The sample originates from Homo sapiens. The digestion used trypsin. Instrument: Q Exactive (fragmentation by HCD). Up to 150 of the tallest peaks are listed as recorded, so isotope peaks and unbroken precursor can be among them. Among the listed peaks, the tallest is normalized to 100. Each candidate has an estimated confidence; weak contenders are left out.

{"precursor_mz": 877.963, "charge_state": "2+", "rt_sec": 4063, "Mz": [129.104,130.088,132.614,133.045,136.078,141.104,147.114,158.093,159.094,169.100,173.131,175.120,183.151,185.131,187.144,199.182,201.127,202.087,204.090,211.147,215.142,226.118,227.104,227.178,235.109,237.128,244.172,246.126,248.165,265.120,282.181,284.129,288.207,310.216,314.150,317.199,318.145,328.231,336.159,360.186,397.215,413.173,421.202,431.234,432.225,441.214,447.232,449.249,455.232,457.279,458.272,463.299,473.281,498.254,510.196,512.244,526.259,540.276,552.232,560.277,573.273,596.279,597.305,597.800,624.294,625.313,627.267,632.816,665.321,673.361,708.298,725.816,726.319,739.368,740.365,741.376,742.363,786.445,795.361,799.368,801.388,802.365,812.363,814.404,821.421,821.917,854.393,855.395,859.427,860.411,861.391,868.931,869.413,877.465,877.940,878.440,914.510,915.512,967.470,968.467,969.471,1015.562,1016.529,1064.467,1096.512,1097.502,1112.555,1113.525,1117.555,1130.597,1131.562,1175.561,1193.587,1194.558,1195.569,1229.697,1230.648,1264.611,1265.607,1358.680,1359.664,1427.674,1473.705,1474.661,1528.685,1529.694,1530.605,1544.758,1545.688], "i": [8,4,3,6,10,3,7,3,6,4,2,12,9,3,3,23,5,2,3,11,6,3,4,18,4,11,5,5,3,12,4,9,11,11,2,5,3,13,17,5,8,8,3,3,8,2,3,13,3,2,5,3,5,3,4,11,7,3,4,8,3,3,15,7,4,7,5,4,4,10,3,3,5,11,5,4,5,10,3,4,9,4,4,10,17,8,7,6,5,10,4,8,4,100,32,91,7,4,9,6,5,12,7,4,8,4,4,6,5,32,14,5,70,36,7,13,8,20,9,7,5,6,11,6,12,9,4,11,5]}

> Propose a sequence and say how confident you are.
LPADEVDTQLLQDAAR
Estimated probability: 99%
Competing matches: nothing close

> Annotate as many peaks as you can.
y10 = 1130.60 | y15^2 = 821.42 | y8-17^2 = 449.25 | y9 = 1015.56 | y1 = 175.12 | b2 = 211.15 | y14 = 1544.76 | y13 = 1473.71 | y6 = 673.36 | y7 = 786.45 | a2 = 183.15 | y15^2 iso1 = 821.92 | b4 = 397.22 | y5 = 560.28 | parent-18^2 = 868.93 | y4 = 432.23 | b6 = 625.31 | b5 = 526.26 | y8 = 914.51 | y12 = 1358.68 | int PADEVD = 627.27 | y3 = 317.20 | b3 = 282.18 | y8 iso1 = 915.51 | y10-18 = 1112.56 | a5 = 498.25 | y1-17 = 158.09

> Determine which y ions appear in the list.
y1, y3, y4, y5, y6, y7, y8, y9, y10, y12, y13, y14 and y15.

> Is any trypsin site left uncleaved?
No.